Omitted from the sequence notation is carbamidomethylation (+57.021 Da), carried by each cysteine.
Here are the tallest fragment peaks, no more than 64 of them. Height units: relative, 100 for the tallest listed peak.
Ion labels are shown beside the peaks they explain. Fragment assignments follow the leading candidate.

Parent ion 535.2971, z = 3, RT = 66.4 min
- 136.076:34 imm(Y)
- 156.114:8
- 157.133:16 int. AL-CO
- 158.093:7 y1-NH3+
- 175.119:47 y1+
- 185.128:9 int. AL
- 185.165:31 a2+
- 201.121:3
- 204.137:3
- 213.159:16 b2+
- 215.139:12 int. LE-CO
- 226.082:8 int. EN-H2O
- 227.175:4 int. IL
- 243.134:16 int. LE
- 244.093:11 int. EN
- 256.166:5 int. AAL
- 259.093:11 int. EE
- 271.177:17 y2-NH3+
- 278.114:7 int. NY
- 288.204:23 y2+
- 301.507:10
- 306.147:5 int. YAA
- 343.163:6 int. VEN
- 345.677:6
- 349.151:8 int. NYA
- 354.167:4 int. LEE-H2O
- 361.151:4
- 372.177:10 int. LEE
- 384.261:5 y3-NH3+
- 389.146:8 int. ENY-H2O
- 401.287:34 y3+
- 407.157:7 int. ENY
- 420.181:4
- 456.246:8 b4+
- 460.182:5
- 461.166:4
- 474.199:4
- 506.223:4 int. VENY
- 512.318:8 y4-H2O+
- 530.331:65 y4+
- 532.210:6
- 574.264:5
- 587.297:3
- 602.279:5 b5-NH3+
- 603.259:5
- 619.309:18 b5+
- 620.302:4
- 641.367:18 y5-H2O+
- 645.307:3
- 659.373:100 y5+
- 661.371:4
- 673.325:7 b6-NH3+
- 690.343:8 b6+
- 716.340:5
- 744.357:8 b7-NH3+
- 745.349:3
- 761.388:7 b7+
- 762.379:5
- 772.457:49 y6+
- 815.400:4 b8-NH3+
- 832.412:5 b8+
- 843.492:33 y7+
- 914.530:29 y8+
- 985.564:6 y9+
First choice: LVENYAAALEEILR
Confidence: 99%
Not ruled out: none close
Modifications: none
Precursor mass error: +4.8 ppm
Explained intensity: 89%
Bond coverage: 11 of 13
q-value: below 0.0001
Protein match: Large ribosomal subunit protein uL1 (rplA, A0ABY6I9X2)
Residues: 186-199
Species: Streptomyces peucetius
Neutral mass: 1602.869 Da

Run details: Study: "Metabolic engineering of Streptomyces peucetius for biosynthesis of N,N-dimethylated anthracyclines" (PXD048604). The biological material was derived from Streptomyces peucetius subsp. caesius. Protease for the digest: trypsin. Note that the data were acquired on Q Exactive HF with HCD fragmentation.